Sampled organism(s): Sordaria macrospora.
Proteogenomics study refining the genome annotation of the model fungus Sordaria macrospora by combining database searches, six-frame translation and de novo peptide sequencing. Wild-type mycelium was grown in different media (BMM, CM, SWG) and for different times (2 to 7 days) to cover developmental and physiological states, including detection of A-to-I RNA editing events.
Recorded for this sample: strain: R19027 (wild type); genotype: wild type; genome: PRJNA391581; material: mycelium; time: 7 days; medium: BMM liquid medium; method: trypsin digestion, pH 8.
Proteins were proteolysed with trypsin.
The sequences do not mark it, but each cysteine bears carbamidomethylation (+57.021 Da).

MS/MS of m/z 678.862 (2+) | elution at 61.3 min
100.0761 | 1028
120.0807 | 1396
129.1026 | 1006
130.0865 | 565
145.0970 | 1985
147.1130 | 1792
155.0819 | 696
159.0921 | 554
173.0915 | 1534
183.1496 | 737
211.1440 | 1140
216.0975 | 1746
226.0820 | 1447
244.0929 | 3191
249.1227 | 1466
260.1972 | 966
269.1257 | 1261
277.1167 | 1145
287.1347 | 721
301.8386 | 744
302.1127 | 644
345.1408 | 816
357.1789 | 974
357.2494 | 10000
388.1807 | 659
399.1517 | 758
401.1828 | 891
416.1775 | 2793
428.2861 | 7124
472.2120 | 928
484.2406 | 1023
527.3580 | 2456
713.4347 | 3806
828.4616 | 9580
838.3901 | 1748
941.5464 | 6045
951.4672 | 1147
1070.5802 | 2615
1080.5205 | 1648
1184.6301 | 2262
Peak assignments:
147.11: y1
260.20: y2
357.25: y3
428.29: y4
527.36: y5
713.43: y6
828.46: y7
941.55: y8
1070.58: y9
1184.63: y10
173.09: b2
287.13: b3
416.18: b4
129.10: y1-H2O
130.09: y1-NH3
155.08: b2-H2O
269.13: b3-H2O
399.15: b4-NH3
145.10: a2
388.18: a4
183.15: int. PL-CO
211.14: int. PL
216.10: int. TN
226.08: int. NE-H2O
244.09: int. NE
302.11: int. DW
345.14: int. TNE
357.18: int. NEI
401.18: int. DWV
159.09: immonium W
Candidate: ATNEIDWVAPLK (prob. 99%)
Mods: none
Calculated monoisotopic mass: 1355.7085 Da
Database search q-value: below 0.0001
Source protein: BRO domain-containing protein 1 (SMACR_01835, A0A8S9A5V3)
Protein positions: 13-24
Neutral mass: 1355.709 Da
Stretches of unproven order: A1-T2